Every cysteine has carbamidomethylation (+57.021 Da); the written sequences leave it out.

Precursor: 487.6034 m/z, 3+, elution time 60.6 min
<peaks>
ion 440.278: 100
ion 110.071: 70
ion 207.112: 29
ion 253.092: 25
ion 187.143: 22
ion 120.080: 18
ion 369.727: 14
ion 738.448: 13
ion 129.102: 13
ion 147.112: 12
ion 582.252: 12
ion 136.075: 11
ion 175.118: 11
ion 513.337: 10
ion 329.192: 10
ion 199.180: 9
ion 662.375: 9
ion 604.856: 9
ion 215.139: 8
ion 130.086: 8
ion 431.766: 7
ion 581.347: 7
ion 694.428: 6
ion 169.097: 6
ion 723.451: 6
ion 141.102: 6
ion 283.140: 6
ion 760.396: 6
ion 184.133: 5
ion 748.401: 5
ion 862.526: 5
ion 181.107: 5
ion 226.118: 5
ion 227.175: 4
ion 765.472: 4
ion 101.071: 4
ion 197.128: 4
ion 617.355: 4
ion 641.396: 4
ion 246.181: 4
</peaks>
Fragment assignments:
ion	m/z
y1	175.118
y3	329.192
y8²⁺	440.278
y11²⁺	604.856
y12²⁺	662.375
b2	253.092
b5	582.252
y5-NH3	581.347
y6-NH3	694.428
y7-NH3	765.472
y8-NH3	862.526
y8-NH3²⁺	431.766
int PA-CO	141.102
int PA	169.097
int TL-CO	187.143
int TL-H2O	197.128
int LL-CO	199.180
int TL	215.139
int LL	227.175
Imm-H	110.071
Suggested sequence: HDTLDPALLRPGR (90%)
Monoisotopic mass: 1459.7896 Da
Precursor error: -0.8 ppm
Backbone bonds with an ion: 5 of 12
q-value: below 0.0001
From protein: 26S proteasome regulatory subunit 6B (MEDL_19570, A0A8S3R7C5)
Protein positions: 302-314

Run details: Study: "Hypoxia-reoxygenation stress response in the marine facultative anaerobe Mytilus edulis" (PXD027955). Biological source: Mytilus edulis. Experimental condition: material: digestive gland mitochondria; extract: phosphoprotein enrichment; treatment: normoxic control. enzyme=trypsin. Recorded on Q Exactive.